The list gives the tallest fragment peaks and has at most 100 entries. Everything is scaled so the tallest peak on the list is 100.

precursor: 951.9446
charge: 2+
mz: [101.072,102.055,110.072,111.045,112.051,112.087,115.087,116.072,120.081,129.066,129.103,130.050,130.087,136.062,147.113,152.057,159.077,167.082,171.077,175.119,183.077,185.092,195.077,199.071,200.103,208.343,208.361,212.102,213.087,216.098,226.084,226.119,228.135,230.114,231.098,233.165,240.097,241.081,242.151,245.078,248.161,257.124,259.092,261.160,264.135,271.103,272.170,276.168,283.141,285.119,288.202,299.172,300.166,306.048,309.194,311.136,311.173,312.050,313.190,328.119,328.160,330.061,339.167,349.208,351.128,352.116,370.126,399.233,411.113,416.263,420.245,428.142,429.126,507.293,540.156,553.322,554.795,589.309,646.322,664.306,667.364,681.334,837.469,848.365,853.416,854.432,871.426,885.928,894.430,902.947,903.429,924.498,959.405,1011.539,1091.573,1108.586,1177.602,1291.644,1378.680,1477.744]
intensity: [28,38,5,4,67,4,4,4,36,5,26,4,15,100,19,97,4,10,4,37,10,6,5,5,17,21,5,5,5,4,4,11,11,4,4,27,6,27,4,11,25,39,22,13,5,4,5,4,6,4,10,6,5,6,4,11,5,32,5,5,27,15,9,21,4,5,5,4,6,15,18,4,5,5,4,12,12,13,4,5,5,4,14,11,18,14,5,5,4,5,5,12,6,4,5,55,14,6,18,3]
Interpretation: AQGAVSNS(ph)PSSGLNHQLR [almost certain]
PTMs: phosphorylation on S8; Molecular formula: C74H124N27O30P; Intensity explained: 31%; Cleavages seen: 12 of 17; Measured neutral mass: 1901.875 Da
Identified fragments: 175.119 is y1, 288.202 is y2, 416.263 is y3, 553.322 is y4, 667.364 is y5, 837.469 is y7, 924.498 is y8, 1011.539 is y9, 1108.586 is y10, 554.795 is y10(2+), 200.103 is b2, 257.124 is b3, 328.160 is b4, 399.233 is y3-17, 1091.573 is y10-17, 1177.602 is y11-98, 589.309 is y11-98(2+), 1291.644 is y12-98, 646.322 is y12-98(2+), 1378.680 is y13-98, 1477.744 is y14-98, 183.077 is b2-17, 240.097 is b3-17, 311.136 is b4-17, 300.166 is a4, 902.947 is p-98(2+), 228.135 is int. GAV, 101.072 is immonium Q, 110.072 is immonium H, 112.087 is immonium R-17

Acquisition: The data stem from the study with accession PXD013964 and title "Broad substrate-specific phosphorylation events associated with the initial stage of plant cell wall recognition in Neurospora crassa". The biological material was derived from Neurospora crassa. Experimental condition: strain: FGSC 2489; genotype: wild type; medium: Vogel's salts, pre-grown on 2% sucrose; treatment: cellobiose; dose: 0.5%; time: 2 minute; extract: IMAC phosphopeptide enrichment. The measurements were made on Q Exactive.